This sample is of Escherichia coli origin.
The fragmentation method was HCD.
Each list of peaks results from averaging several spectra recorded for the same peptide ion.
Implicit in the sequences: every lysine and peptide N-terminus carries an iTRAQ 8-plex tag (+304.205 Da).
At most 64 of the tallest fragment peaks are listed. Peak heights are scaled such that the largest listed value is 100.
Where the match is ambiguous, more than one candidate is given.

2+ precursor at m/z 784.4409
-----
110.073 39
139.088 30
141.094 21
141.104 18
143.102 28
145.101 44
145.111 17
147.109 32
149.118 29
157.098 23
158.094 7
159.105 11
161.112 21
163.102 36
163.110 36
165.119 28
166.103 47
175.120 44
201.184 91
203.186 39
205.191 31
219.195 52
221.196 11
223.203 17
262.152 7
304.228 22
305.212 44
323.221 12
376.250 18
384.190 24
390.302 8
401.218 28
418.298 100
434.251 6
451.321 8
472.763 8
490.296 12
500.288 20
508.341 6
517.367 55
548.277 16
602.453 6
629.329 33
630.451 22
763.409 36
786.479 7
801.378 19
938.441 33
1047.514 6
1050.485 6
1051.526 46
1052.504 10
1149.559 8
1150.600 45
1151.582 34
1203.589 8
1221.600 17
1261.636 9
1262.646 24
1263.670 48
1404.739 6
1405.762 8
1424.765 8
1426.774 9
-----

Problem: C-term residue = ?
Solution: Arginine [R].

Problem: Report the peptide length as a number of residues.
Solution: Residue count: 11.

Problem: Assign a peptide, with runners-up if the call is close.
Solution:
#1 LVLHGDEVPER: 0.99

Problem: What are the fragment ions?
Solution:
110.073 → immonium H
158.094 → y1-NH3
175.120 → y1
305.212 → whole tag
384.190 → y3-NH3
390.302 → a1
401.218 → y3
418.298 → b1
500.288 → y4
517.367 → b2
602.453 → a3
629.329 → y5
630.451 → b3
801.378 → y7
938.441 → y8
1051.526 → y9
1150.600 → y10